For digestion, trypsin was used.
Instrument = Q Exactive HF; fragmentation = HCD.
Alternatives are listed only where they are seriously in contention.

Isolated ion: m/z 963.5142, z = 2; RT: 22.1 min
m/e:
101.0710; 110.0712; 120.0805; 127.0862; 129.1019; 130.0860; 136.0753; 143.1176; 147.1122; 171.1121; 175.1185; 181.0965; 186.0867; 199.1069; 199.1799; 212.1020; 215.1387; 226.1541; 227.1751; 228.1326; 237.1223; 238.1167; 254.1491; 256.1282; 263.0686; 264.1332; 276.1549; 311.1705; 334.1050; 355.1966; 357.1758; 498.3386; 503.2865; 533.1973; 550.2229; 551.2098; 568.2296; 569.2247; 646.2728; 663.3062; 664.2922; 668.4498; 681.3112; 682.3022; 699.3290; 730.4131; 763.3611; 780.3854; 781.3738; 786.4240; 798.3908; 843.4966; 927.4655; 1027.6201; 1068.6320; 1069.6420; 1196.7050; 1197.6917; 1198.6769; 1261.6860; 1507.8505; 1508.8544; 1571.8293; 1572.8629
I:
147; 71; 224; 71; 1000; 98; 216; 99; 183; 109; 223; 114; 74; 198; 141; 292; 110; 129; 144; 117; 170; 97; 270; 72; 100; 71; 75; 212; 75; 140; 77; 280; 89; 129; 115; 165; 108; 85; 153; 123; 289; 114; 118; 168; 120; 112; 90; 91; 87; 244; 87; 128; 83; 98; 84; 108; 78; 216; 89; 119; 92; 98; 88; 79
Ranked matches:
#1 [Carbamidomethyl]-VPTPNVSM[Oxidation]AILNLNLEK (prob. 35%)
Peak assignments: 129.1019 -> a1, 130.0860 -> y1-NH3, 147.1122 -> y1, 226.1541 -> a2, 254.1491 -> b2, 276.1549 -> y2, 311.1705 -> int. PNV, 355.1966 -> b3, 357.1758 -> int. NLE, 503.2865 -> y4, 730.4131 -> y6, 786.4240 -> y14 2+, 843.4966 -> y7, 1027.6201 -> y9, 1261.6860 -> y11, 1507.8505 -> y14-CH4SO, 1508.8544 -> y14-CH4SO M+1, 1571.8293 -> y14